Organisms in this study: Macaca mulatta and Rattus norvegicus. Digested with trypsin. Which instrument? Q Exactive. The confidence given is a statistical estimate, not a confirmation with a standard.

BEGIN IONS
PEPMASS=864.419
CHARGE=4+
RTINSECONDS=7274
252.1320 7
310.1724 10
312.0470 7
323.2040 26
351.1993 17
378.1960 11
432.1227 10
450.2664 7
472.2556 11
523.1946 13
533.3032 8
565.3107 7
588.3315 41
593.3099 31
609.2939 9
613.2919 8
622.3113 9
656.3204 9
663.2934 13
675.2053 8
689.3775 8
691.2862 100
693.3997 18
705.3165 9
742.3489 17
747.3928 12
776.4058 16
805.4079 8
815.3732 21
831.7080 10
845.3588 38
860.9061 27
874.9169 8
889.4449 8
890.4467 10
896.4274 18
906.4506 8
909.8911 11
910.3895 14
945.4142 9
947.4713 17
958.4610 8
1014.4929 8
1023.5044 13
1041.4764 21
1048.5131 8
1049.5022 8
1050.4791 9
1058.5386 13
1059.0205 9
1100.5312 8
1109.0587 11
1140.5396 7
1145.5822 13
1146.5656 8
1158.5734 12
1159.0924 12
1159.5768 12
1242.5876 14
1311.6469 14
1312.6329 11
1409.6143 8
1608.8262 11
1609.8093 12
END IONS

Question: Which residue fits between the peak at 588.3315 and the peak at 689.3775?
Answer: Observed difference: 101.0460. Matching residue: threonine (T). Residue mass: 101.0477.

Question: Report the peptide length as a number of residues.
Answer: Length: 35 residues.

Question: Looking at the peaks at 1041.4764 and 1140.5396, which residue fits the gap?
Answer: The step is 99.0632; valine (V) has residue mass 99.0684 and matches it.

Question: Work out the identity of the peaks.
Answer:
378.20	y4
588.33	y6 +PL
689.38	y7 +T
776.41	y8 +S
890.45	y9 +N
947.47	y10 +G
1048.51	y11 +T
1145.58	y12 +P
1409.61	y14 +PS(+79.97)
705.32	y14 2+
523.19	b5
691.29	b7 +PA
845.36	b9 +PG
1041.48	b11 +PV
1140.54	b12 +V
1312.63	b14 +TA
874.92	b18 2+
1023.50	b21 2+ +PSL
1311.65	y14-H3PO4
656.32	y14-H3PO4 2+
1608.83	y17-H3PO4
1058.54	y22-H3PO4 2+
1109.06	y23-H3PO4 2+
1158.57	y24-H3PO4 2+
593.31	b7-H3PO4
747.39	b9-H3PO4
472.26	b11-H3PO4 2+
958.46	b20-NH3 2+
1014.49	b21-H2O 2+
663.29	a7
252.13	int(PGP)
351.20	int(PGPV)
450.27	int(PGPVV)

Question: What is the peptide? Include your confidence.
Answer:
  RAS(+79.97)AGPAPGPVVTAEGLHPSLPS(+79.97)PTGNSTPLGSSK, 99%

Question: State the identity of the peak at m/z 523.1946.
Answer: The m/z 523.1946 peak is b5, meaning the first 5 residues (RASAG), charge 1+.

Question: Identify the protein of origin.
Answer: Septin-1 (TBC1D10B, F6SZC3, Macaca mulatta), residues 1182 to 1216; number of other genes with the same peptide: 1.